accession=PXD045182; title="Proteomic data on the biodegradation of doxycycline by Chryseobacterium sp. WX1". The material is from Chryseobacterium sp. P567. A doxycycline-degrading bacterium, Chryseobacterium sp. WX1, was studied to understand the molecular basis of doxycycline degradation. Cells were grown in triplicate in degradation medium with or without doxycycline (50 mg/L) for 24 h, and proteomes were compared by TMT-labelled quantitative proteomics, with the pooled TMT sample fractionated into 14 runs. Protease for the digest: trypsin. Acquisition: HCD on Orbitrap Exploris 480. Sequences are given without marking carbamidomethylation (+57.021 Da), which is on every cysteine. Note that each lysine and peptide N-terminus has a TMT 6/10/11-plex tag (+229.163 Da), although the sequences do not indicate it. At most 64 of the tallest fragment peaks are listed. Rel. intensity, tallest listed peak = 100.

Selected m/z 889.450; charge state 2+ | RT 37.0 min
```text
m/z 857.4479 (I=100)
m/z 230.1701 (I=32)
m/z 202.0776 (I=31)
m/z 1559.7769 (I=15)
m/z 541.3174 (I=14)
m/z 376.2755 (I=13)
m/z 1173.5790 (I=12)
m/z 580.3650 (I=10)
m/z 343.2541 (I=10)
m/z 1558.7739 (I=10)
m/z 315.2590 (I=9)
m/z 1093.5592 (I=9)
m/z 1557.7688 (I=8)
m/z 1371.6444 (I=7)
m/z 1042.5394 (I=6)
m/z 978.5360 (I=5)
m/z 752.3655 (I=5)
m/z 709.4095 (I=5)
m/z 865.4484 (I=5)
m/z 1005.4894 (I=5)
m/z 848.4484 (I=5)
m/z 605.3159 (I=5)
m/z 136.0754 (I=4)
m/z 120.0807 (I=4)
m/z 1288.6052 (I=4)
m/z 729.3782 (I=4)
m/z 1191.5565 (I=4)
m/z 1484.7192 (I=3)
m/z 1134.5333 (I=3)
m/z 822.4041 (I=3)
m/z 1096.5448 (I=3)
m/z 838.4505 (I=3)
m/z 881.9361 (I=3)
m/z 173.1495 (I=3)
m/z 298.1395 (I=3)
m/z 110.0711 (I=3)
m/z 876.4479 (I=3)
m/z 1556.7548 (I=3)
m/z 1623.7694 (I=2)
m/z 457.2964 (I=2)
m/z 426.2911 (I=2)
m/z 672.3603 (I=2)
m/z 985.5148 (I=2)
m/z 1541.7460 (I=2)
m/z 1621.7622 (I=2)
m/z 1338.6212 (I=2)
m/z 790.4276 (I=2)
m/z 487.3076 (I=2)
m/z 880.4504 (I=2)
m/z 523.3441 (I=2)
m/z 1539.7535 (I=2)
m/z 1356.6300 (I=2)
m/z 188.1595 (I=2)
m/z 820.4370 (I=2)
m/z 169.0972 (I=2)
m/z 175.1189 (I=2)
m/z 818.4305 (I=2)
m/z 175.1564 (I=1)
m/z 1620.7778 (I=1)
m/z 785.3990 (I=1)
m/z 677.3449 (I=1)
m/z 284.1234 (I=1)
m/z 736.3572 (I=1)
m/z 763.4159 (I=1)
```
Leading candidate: LM[+15.9949]DMGFEEGFK, probability 0.80 / M[+15.9949]LDMGFEEGFK, probability 0.20
Identified fragments under the best match:
* 857.4479 = prec-CH4SO^2
* 230.1701 = cleaved tag
* 541.3174 = b_3-CH4SO
* 376.2755 = y_1
* 1173.5790 = y_8
* 580.3650 = y_3
* 343.2541 = b_1
* 315.2590 = a_1
* 1371.6444 = y_10-CH4SO
* 1042.5394 = y_7
* 709.4095 = y_4
* 1005.4894 = b_7-CH4SO
* 605.3159 = b_3
* 120.0807 = imm F
* 1288.6052 = y_9
* 729.3782 = b_5-CH4SO
* 1191.5565 = b_9-CH4SO
* 1134.5333 = b_8-CH4SO
* 838.4505 = y_5
* 876.4479 = b_6-CH4SO
* 426.2911 = b_2-CH4SO
* 672.3603 = b_4-CH4SO
* 985.5148 = y_6
* 1338.6212 = b_10-CH4SO
* 880.4504 = prec-H2O^2
* 523.3441 = y_2
* 820.4370 = y_5-H2O
* 736.3572 = b_4